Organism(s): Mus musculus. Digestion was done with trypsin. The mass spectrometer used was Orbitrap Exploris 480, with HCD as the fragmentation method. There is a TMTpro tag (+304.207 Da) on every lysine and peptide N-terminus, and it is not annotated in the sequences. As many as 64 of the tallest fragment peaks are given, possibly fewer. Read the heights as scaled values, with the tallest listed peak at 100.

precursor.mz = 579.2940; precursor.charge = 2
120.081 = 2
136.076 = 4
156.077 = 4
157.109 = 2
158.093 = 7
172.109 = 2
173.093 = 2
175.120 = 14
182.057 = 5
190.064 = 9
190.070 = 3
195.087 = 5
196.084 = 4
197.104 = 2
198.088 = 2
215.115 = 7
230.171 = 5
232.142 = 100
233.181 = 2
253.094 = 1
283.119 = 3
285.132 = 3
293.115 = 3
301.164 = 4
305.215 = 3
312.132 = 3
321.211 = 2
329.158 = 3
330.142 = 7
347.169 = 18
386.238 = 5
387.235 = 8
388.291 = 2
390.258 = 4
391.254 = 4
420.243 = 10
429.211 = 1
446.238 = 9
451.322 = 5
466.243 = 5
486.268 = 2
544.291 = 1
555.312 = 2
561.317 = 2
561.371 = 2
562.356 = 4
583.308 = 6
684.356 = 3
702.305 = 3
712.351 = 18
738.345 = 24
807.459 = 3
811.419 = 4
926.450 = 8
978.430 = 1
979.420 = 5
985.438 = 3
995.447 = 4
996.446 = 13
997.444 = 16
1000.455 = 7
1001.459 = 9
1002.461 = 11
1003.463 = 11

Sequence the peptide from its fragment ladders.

A neutral mass of 1156.573 Da follows from the precursor at m/z 579.2940 with charge 2+.

y ions in order from the C-terminus, measured from water plus a proton (19.018):
y1 175.120: +156.102 = R
y2 232.142: +57.022 = G
y3 347.169: +115.027 = D
y4 446.238: +99.069 = V
y6 738.345: +292.107 = possibly E + Y
What is left from the last y ion to MH+: 419.24 = D with the terminal +304.21

b fragments, read from the N-terminus, starting with one proton (1.007):
b1 420.243: +419.236 = D with the terminal +304.21
b2 583.308: +163.065 = Y
b3 712.351: +129.043 = E
b4 811.419: +99.068 = V
b5 926.450: +115.031 = D
Final b -> MH+ less water: 213.12 = possibly G + R, or N + V

The sequence assigned to this spectrum is DYEVDGR, and its computed mass is 1156.569 Da.

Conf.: high
Labelled peaks: 136.076 = imm(Y), 157.109 = y1-H2O, 158.093 = y1-NH3, 175.120 = y1, 215.115 = y2-NH3, 232.142 = y2, 293.115 = int(YE), 305.215 = intact tag, 329.158 = y3-H2O, 330.142 = y3-NH3, 347.169 = y3, 420.243 = b1, 429.211 = y4-NH3, 446.238 = y4, 555.312 = a2, 583.308 = b2, 684.356 = a3, 712.351 = b3, 738.345 = y6, 811.419 = b4, 926.450 = b5